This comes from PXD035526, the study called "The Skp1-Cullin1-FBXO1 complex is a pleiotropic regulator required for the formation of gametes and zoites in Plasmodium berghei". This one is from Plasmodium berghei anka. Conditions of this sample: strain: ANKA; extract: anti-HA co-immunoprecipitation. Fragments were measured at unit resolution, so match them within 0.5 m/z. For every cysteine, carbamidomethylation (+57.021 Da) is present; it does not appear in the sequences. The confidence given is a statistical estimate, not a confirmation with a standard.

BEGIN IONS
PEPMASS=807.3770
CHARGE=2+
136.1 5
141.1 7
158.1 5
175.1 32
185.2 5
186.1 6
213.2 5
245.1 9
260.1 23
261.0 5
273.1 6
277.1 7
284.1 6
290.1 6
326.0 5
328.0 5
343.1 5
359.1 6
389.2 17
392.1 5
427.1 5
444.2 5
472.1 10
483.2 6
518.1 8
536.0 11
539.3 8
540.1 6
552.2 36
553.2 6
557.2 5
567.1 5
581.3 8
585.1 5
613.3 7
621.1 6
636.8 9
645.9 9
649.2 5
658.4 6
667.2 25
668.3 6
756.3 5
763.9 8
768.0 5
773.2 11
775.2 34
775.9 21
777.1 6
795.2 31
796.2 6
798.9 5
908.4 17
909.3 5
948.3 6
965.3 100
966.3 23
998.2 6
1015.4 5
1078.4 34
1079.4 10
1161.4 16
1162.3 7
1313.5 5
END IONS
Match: SGDEM(+15.99)IGLKDYVDR
Certainty: 99%
Modifications: oxidation on M5 | Chemical formula: C67H108N18O26S | Monoisotopic mass: 1612.7403 Da | Precursor error: -0.5 ppm | Matched intensity: 59% | Measured neutral mass: 1612.739 Da
Fragment ions: 136.1: Imm-Y, 158.1: y1-17, 175.1: y1, 260.1: b3, 273.1: y2-17, 290.1: y2, 389.2: y3 or b4, 483.2: y8^2, 518.1: b5-18, 536.0: b5, 552.2: y4, 553.2: y4 13C, 621.1: a6, 667.2: y5, 668.3: y5 13C, 763.9: y13^2, 795.2: y6, 796.2: y6 13C, 908.4: y7, 909.3: y7 13C, 965.3: y8, 966.3: y8 13C, 1078.4: y9, 1079.4: y9 13C